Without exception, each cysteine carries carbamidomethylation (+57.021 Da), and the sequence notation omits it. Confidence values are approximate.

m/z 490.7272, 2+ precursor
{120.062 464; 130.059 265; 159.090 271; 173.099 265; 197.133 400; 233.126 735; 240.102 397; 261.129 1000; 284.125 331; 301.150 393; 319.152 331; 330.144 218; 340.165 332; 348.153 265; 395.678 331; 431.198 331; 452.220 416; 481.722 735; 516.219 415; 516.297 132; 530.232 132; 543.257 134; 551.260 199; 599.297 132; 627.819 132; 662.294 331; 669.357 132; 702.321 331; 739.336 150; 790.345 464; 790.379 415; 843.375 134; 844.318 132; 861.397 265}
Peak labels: immonium W (159.09) | b2 (261.13) | y3-18 (301.15) | b3-18 (330.14) | b3 (348.15) | precursor-18^2 (481.72) | b4-18 (516.22) | internal SWQQ (530.23) | b5 (662.29) | y6-18 (702.32) | b6 (790.35) | b7-18 (843.38) | b7 (861.40)
First choice: M(ox)LSWQQAT
Estimated probability: 0.99
Other possibilities: -
Elemental formula: C42H65N11O14S
Error: -3.5 ppm
Measured neutral mass: 979.440 Da

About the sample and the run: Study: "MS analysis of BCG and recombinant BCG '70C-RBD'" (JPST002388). Recorded for this sample: organism: Mycobacterium bovis BCG; medium: Sauton medium; extract: SDS-PAGE gel band, in-gel trypsin digest. Digestion: trypsin. Acquisition was done on TripleTOF 5600.